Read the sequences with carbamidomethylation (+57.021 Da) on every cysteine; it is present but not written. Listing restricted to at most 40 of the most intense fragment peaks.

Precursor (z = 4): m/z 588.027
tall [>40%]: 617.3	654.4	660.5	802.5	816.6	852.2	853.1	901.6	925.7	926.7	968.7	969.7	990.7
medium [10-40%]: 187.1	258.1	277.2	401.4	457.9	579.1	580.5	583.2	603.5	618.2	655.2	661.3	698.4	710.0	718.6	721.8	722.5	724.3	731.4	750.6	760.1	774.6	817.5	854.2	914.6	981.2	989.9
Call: ADALEFADEEKESPVEFTGHK
Confidence in the match: confident
Share of listed intensity explained: 39%
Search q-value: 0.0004
Neutral mass: 2348.079 Da
Stretches of unproven order: A7-S13, P14-K21
Fragment assignments: b2 = 187.1, b3 = 258.1, y8²⁺ = 457.9, y16³⁺ = 617.3, y17³⁺ = 660.5, y18³⁺ = 698.4, b13²⁺ or y6 = 718.6, y19³⁺ = 721.8, y20³⁺ = 760.1, y14²⁺ or b15²⁺ = 816.6, y15²⁺ = 852.2, y8 = 914.6, y16²⁺ = 925.7, y17²⁺ = 989.9

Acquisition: Species of origin: Homo sapiens. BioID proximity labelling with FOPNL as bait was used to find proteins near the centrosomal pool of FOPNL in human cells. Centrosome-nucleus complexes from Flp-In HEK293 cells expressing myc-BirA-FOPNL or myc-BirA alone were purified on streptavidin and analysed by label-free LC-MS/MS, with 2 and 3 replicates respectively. Conditions of this sample: strain: HEK293 Flp-In T-REx; material: centrosome-nucleus complexes; extract: streptavidin pull-down (BioID). Proteolysis: trypsin. The peptide ions were fragmented by CID; the mass spectrometer was Orbitrap Fusion. Fragment tolerance: 0.5 m/z.